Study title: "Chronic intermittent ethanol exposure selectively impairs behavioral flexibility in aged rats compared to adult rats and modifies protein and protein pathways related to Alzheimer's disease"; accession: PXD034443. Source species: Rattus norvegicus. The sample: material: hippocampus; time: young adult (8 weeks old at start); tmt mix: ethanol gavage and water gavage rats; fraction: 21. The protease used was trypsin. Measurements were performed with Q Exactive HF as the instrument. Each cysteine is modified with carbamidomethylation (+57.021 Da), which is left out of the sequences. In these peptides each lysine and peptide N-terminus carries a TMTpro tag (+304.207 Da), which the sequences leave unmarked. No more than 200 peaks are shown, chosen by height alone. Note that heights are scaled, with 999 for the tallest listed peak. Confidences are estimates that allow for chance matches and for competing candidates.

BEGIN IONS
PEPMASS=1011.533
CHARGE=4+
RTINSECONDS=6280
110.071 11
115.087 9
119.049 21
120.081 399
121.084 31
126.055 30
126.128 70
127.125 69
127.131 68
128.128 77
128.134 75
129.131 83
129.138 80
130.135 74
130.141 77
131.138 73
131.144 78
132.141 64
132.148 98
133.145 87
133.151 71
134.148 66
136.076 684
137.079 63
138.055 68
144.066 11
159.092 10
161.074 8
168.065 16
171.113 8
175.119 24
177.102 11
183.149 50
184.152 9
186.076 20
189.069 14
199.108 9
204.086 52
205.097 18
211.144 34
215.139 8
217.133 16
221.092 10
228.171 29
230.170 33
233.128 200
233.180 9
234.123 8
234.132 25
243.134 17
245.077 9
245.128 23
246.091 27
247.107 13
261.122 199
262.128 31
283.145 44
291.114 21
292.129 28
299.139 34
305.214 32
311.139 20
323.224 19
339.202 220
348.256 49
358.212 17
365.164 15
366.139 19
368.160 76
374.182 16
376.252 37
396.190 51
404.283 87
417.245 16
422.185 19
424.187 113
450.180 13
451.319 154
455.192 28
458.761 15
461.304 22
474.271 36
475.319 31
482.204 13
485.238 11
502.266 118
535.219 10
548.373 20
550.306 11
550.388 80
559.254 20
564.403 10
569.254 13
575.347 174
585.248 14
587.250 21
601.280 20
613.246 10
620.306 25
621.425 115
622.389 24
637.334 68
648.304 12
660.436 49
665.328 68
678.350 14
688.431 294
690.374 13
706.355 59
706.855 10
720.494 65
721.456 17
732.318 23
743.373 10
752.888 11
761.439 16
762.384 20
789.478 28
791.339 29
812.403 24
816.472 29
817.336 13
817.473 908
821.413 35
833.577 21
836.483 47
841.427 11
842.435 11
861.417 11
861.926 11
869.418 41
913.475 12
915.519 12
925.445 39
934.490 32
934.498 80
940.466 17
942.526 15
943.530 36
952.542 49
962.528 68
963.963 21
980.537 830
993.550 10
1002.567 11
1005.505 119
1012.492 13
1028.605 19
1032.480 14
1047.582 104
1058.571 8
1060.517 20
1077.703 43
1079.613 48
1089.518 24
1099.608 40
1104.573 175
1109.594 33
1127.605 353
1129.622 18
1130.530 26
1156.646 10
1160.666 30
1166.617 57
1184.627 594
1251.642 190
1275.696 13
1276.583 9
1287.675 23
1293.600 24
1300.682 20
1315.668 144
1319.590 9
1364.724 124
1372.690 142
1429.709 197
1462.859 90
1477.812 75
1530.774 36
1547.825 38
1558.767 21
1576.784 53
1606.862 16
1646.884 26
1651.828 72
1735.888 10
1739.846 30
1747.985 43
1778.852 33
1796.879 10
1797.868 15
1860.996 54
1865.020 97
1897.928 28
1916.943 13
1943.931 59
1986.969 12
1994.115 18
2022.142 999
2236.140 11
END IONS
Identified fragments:
immonium F	120.08
immonium F 13C	121.08
tag reporter	126.13
tag reporter	127.13
tag reporter	127.13
tag reporter	128.13
tag reporter	128.13
tag reporter	129.13
tag reporter	129.14
tag reporter	130.14
tag reporter	130.14
tag reporter	131.14
tag reporter	131.14
tag reporter	132.14
tag reporter	132.15
tag reporter	133.15
tag reporter	133.15
tag reporter	134.15
cleaved tag	305.21
PFL internal	358.21
b1	404.28
y1	451.32
y2	550.39
y3	621.43
y4	720.49
b4	761.44
y5	833.58
b6	1005.51
y7	1077.70
b7	1104.57
b8	1251.64
b9	1364.72
y12	1462.86
b10	1477.81
b11	1606.86
b12	1735.89
y15	1747.99
Likeliest peptide: VLEDEDVFLLEECELGTPTSPGSGSPFLVAVK
Assignment confidence: 0.90
Calculated mass: 4042.0994 Da
Intensity explained: 24%
Protein match: Active breakpoint cluster region-related protein (Abr, A0A0G2JZZ7)
Taxon: Rattus norvegicus
Measured neutral mass: 4042.103 Da